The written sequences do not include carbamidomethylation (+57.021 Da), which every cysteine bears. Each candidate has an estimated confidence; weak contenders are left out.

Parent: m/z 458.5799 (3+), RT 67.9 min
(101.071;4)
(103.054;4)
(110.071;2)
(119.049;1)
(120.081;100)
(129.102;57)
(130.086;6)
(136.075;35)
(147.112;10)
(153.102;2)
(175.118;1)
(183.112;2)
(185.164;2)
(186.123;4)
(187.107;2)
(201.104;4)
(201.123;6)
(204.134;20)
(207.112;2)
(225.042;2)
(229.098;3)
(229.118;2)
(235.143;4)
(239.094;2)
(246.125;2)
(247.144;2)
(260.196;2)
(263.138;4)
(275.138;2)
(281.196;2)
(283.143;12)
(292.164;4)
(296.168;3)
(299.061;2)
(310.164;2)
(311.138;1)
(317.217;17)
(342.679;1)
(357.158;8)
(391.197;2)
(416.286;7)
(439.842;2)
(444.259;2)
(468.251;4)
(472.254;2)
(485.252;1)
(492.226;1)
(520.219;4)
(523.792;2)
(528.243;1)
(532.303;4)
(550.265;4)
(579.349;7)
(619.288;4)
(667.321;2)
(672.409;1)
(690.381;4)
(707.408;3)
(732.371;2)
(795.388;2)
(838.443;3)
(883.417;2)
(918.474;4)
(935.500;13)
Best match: FYKPMQYVLGK, 0.99
Modified residues: none; Chemical formula: C67H100N14O15S; Monoisotopic mass: 1372.7213 Da; Precursor mass error: -2.5 ppm; Bonds covered: 9 of 10; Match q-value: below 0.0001; Neutral mass: 1372.718 Da; Residues the ladder does not order: F1-Y2
Fragment assignments:
Imm-Q: 101.071
Imm-F: 120.081
y1-H2O: 129.102
y1-NH3: 130.086
Imm-Y: 136.075
y1: 147.112
y2-H2O: 186.123
y2-NH3: 187.107
int. PM-CO: 201.104
y2: 204.134
int. PM: 229.098
int. YV-CO: 235.143
int. YV: 263.138
a2: 283.143
int. YK: 292.164
b2: 311.138
y3: 317.217
int. PMQ: 357.158
int. QYV: 391.197
y4: 416.286
y8^2+: 468.251
int. KPMQ: 485.252
int. PMQY: 520.219
y9-NH3^2+: 523.792
y9^2+: 532.303
y5: 579.349
int. PMQYV: 619.288
b5: 667.321
y6-NH3: 690.381
y6: 707.408
int. PMQYVL: 732.371
b6: 795.388
y7: 838.443
y8-NH3: 918.474
y8: 935.500

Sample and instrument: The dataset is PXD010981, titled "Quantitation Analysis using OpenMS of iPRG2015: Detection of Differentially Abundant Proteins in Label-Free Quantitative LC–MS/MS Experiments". Source organism: Saccharomyces cerevisiae. Recorded for this sample: strain: S288c (ATCC 204508); material: tryptic digest of whole cells with spiked-in protein digests; spike-in mixture: sample 1. Enzyme used for proteolysis: trypsin. Instrument: Q Exactive; fragmentation: HCD.